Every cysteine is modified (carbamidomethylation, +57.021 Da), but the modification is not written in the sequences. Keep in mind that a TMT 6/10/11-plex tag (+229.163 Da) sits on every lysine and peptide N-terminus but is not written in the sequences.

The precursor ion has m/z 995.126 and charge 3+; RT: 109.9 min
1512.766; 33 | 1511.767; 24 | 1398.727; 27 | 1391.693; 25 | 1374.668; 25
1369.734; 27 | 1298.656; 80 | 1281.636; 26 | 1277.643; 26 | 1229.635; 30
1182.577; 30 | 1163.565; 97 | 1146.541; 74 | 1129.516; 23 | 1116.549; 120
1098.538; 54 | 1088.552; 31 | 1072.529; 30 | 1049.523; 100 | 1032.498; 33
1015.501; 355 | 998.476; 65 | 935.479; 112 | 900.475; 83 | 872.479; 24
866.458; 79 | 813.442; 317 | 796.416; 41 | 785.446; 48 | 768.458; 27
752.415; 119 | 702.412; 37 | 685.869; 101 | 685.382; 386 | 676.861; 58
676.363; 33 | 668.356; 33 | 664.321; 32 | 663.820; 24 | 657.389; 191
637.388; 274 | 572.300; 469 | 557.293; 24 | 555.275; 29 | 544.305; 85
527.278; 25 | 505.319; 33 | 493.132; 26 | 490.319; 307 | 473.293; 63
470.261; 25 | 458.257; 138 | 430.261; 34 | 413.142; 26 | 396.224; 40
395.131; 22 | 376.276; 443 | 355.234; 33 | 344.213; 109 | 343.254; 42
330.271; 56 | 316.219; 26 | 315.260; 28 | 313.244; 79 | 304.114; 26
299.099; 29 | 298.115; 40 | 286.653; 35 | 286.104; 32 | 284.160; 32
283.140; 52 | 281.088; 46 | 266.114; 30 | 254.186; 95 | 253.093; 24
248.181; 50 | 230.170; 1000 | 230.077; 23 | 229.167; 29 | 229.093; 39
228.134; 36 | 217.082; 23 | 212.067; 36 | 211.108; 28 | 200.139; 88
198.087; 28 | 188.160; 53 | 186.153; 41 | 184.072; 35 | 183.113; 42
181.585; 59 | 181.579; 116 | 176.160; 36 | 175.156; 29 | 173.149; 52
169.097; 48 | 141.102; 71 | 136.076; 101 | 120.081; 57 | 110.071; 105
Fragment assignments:
imm(F) 120.081
NI-CO internal 200.139
DT internal 217.082
NI internal 228.134
NN internal 229.093
ND internal 230.077
cleaved tag 230.170
LS[+79.9663]-CO internal 253.093
LS[+79.9663] internal 281.088
SDT-H2O internal 286.104
SDT internal 304.114
a1 316.219
b1 344.213
y1 376.276
a2 430.261
b2 458.257
y2-NH3 473.293
y2 490.319
a3 544.305
b3-NH3 555.275
b3 572.300
y3 637.388
a4 657.389
b4-NH3 668.356
b4 685.382
y4 752.415
a5 785.446
b5-NH3 796.416
b5 813.442
y5 866.458
a6 872.479
b6 900.475
y6-H3PO4 935.479
b7-NH3 998.476
b7 1015.501
y7-H3PO4 1049.523
a8 1088.552
b8-H2O 1098.538
b8 1116.549
y8-H3PO4 1163.565
b9 1229.635
b10-H3PO4 1298.656
b12-H3PO4 1511.767
b12-H3PO4 13C 1512.766
Candidate peptides:
  NNNIQSDTLS[+79.9663]VNINNS[+79.9663]NDFNK 99%
Chemical formula: C112[13C]8H195N33[15N]2O49P2
Explained intensity: 71%
Protein: Basal complex transmembrane protein 1 (PF3D7_0611600, C6KSW1)
Species: Plasmodium falciparum
Neutral mass: 2982.356 Da
Residues whose order the peaks leave open: S10-S16

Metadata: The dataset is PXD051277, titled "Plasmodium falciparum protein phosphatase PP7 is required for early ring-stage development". The specimen is from Plasmodium falciparum 3D7. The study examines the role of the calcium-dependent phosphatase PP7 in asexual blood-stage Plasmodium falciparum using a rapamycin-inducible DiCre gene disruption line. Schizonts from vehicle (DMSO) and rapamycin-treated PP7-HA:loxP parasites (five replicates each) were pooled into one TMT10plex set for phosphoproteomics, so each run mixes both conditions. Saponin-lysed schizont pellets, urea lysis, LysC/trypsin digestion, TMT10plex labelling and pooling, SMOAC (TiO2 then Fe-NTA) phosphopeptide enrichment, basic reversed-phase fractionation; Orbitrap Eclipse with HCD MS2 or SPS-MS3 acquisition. Experimental condition: strain: 3D7 DiCre PP7-HA:loxP; material: schizonts (saponin-lysed parasite pellet); medium: RPMI 1640 with Albumax II in human erythrocytes; extract: SMOAC phosphopeptide enrichment, basic reversed-phase fractionation; tmt channels: vehicle (DMSO) vs rapamycin-induced PP7 disruption, 5 each; fraction: fraction 4. Protease: trypsin. These are HCD spectra acquired on Orbitrap Eclipse.